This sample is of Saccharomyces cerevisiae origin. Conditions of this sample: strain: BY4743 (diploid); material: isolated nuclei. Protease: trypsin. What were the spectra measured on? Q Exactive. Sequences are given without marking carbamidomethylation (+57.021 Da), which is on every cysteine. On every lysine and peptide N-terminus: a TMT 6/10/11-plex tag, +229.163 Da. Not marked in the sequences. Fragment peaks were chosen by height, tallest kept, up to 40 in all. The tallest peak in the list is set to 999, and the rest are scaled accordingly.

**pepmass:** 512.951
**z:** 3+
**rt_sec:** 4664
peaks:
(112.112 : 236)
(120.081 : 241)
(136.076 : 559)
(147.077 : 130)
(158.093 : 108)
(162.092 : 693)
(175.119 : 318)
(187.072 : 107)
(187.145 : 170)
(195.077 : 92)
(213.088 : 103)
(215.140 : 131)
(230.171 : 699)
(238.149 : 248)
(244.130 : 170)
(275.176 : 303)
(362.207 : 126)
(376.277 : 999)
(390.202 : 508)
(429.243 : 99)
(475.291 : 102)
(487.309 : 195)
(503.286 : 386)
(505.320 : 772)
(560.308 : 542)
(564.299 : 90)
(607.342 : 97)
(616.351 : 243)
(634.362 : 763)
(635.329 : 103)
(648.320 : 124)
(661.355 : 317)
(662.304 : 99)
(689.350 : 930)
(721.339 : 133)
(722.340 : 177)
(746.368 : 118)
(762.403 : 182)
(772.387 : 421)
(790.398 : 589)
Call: CIGETLEEK
Confidence: 99%
Theoretical neutral mass: 1535.8271 Da; Matched intensity: 66%; Order not shown by the fragments: none
Peak assignments:
* 376.277 = y1+
* 505.320 = y2+
* 634.362 = y3+
* 390.202 = b1+
* 503.286 = b2+
* 560.308 = b3+
* 689.350 = b4+
* 790.398 = b5+
* 487.309 = y2-H2O+
* 616.351 = y3-H2O+
* 772.387 = b5-H2O+
* 362.207 = a1+
* 475.291 = a2+
* 661.355 = a4+
* 762.403 = a5+
* 187.072 = int. GE
* 187.145 = int. TL-CO
* 215.140 = int. TL
* 230.171 = intact tag